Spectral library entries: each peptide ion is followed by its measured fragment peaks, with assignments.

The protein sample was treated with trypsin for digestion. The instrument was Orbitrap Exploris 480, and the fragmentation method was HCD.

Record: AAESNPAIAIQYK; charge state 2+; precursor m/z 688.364
100.394	4	?
102.055	11	Imm-E
115.086	16	a2+
129.102	4	y1-H2O+
136.075	3	Imm-Y
141.066	5	?
143.081	34	b2+
144.081	6	?
147.113	6	y1+
169.097	5	int. PA
175.119	8	?
195.076	7	?
199.071	4	int. ES-H2O
201.087	5	int. AE
202.082	3	int. SN
212.102	3	int. NP
217.081	4	int. ES
272.124	15	b3+
282.180	3	int. PAI
288.118	2	int. AES
288.202	12	?
309.120	4	?
310.175	8	y2+
313.114	7	int. ESN-H2O
313.185	3	int. AIQ
326.145	3	?
331.122	3	int. ESN
341.145	5	b4-H2O+
353.218	7	int. PAIA
359.156	7	b4+
410.166	6	?
411.151	3	?
420.223	5	y3-H2O+
421.207	6	y3-NH3+
428.175	6	int. ESNP
438.160	4	?
438.234	13	y3+
452.267	15	y8++
455.187	8	b5-H2O+
456.175	4	b5-NH3+
466.302	4	int. PAIAI
473.198	6	b5+
542.365	4	?
551.318	12	y4+
594.363	5	int. PAIAIQ
622.355	31	y5+
624.258	5	b7-NH3+
670.844	4	?
678.860	6	?
679.352	18	precursor-H2O++
735.439	15	y6+
757.424	4	?
806.473	11	y7+
903.528	100	y8+
936.495	3	?
958.486	4	?
1017.574	13	y9+
1075.585	3	?
1079.437	6	?
1086.530	3	?
1087.526	13	?
1104.603	17	y10+
1200.604	3	?
1233.645	5	y11+
Match confidence: 99%

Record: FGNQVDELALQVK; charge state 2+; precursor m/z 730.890
101.071	10	Imm-Q
101.725	4	?
120.081	52	Imm-F
129.102	16	y1-H2O+
130.086	7	y1-NH3+
132.076	8	?
136.075	7	?
147.113	19	y1+
172.071	4	int. GN
177.102	4	a2+
186.123	7	?
205.097	14	b2+
213.160	5	?
226.082	6	?
230.113	6	?
243.108	17	int. NQ
246.181	17	y2+
300.129	9	int. GNQ
319.140	20	b3+
336.166	24	?
337.150	5	?
345.140	10	?
356.229	8	y3-H2O+
357.214	9	y3-NH3+
374.239	18	y3+
429.194	8	int. DELA
430.167	7	b4-NH3+
447.198	23	b4+
484.217	5	?
487.323	19	y4+
501.247	12	?
502.242	4	?
512.213	8	?
518.272	8	a5+
528.264	4	?
529.239	9	b5-NH3+
542.283	5	?
546.267	9	b5+
558.360	26	y5+
562.818	6	y10-H2O++
584.380	4	?
611.328	6	?
670.341	4	?
671.447	19	y6+
672.459	4	?
699.407	5	?
721.881	5	precursor-H2O++
722.383	10	precursor-NH3++
722.876	5	?
763.397	16	?
769.410	6	?
800.487	20	y7+
876.481	10	?
897.494	5	y8-H2O+
915.513	100	y8+
974.455	5	b9+
1004.579	9	?
1014.582	59	y9+
1024.565	4	?
1117.654	4	?
1125.616	9	y10-NH3+
1142.643	13	y10+
1232.684	6	?
1313.700	7	y12+
Match confidence: 99%

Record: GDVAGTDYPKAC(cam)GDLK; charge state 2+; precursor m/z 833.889
129.102	26	y1-H2O+
130.086	15	y1-NH3+
136.075	5	Imm-Y
147.112	42	y1+
171.112	6	int. VA
173.055	5	b2+
226.154	12	int. PK
242.185	6	y2-H2O+
244.129	12	a3+
260.196	78	y2+
272.123	79	b3+
298.139	5	?
301.113	7	?
315.165	8	a4+
327.128	4	?
343.160	22	b4+
345.139	10	int. AGTD
372.187	8	a5+
384.149	4	?
400.182	10	b5+
432.245	11	y4+
483.219	7	b6-H2O+
501.228	7	b6+
526.264	7	y9++
577.308	5	?
592.275	17	y5+
598.245	10	b7-H2O+
616.255	12	b7+
629.270	16	int. PKAC(cam)GD
634.303	13	y11++
653.807	6	y12-H2O++
662.812	39	y12++
663.313	51	y6+
689.324	8	y13-H2O++
698.331	48	y13++
733.332	5	?
738.858	5	y14-H2O++
742.353	14	?
747.865	34	y14++
761.309	10	b8-H2O+
770.449	24	?
779.318	11	b8+
791.407	8	y7+
792.322	6	?
801.890	10	?
805.875	4	?
816.392	7	?
824.884	28	precursor-H2O++
825.385	33	precursor-H2O++ M+1
870.444	4	y8-H2O+
888.458	100	y8+
1051.522	49	y9+
1065.427	10	?
1075.505	7	b11+
1136.464	7	?
1166.549	38	y10+
1235.534	8	b12+
1249.568	5	?
1267.596	21	y11+
1306.610	9	y12-H2O+
1324.618	64	y12+
1395.658	26	y13+
1407.585	36	b14+
1520.671	8	b15+
Match confidence: 99%

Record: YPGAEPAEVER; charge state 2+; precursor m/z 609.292
101.071	5	?
104.053	22	?
129.102	10	?
136.075	42	Imm-Y
147.112	7	?
155.081	14	int. PG
157.096	6	?
175.119	16	y1+
186.123	15	?
187.144	7	?
214.119	5	?
226.118	17	int. PGA
233.128	21	a2+
235.144	8	?
240.133	7	?
246.123	7	?
247.107	11	?
261.123	12	b2+
264.134	12	?
274.118	6	?
318.146	8	b3+
327.166	7	?
350.685	6	y6++
355.160	30	int. PGAE
360.235	10	?
361.187	8	a4+
389.179	6	b4+
407.228	11	?
458.751	8	?
490.230	8	a5+
494.262	9	?
502.255	8	?
518.224	11	b5+
527.761	98	y10++
546.266	20	?
552.281	6	?
552.780	12	?
600.253	25	?
615.333	5	?
623.972	8	?
666.658	14	?
679.853	5	?
695.669	22	?
695.998	5	?
700.361	100	y6+
728.019	18	?
728.350	5	?
748.383	10	?
795.352	33	?
829.402	25	y7+
834.403	8	?
841.417	14	?
891.936	10	?
900.440	16	y8+
905.437	6	?
926.394	19	?
935.454	14	?
957.462	77	y9+
999.482	12	?
1003.506	16	?
1006.489	9	?
1043.001	16	?
1054.515	13	y10+
1104.546	7	?
Match confidence: 99%